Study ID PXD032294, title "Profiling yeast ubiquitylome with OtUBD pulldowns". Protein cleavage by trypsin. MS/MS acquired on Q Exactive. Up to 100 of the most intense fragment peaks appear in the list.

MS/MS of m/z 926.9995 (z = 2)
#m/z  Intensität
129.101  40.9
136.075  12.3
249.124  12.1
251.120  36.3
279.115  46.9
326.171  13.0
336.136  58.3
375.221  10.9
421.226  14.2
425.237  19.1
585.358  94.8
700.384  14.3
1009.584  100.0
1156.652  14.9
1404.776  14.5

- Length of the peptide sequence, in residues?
  It has 16 residues.

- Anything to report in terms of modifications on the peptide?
  Modifications to report: none.

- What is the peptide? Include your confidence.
  MFGITFFPLVDPIDLK
Confidence: near certain

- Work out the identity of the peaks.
  375.221 = y3 +DLK; 585.358 = y5 +PI; 700.384 = y6 +D; 1009.584 = y9 +PLV; 1156.652 = y10 +F; 1404.776 = y12 +TF; 279.115 = b2 +MF; 336.136 = b3 +G; 129.101 = y1-H2O; 251.120 = a2; 249.124 = int(TF); 326.171 = int(DPI); 425.237 = int(PLVD)

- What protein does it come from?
  Inner kinetochore subunit MCM21 (MCM21, Q06675), residues 172 to 187.